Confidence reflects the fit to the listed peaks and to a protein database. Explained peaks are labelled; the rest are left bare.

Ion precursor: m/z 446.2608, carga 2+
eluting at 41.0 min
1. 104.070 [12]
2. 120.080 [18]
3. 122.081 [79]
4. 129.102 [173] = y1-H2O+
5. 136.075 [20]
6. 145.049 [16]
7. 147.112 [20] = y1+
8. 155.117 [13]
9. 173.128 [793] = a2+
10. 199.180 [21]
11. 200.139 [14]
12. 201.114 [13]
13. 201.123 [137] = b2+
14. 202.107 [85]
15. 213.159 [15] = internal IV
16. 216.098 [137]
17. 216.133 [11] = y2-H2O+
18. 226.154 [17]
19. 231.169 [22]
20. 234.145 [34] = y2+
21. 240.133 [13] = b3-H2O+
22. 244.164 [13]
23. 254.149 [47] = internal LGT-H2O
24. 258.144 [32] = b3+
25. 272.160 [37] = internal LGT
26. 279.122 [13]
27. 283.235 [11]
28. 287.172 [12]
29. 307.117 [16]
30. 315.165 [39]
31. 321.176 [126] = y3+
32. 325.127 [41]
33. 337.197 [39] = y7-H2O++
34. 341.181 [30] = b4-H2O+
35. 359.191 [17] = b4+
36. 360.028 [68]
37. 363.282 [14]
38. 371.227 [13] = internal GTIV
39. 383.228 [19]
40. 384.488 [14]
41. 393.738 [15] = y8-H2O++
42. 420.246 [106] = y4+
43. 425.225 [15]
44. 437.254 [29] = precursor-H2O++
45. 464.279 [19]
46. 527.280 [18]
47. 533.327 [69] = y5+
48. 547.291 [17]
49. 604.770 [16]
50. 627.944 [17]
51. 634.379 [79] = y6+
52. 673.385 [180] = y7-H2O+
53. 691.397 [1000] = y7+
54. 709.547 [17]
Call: SLGTIVSSK
Certainty: 0.99
PTMs: none | Molecular formula: C38H70N10O14 | Precursor error: -0.3 ppm | Matched intensity: 78% | Backbone bonds with an ion: 7 of 8 | Protein match: Copine-2 (CPNE2, Q96FN4) | Protein positions: 117-125 | Protein's organism: Homo sapiens

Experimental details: The sample was obtained from Homo sapiens. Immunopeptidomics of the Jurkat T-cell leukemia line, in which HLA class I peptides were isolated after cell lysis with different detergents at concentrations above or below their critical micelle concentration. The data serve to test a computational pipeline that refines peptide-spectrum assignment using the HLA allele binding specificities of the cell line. Take into account that no protease digestion was applied to these peptides. Acquired on Orbitrap Fusion Lumos.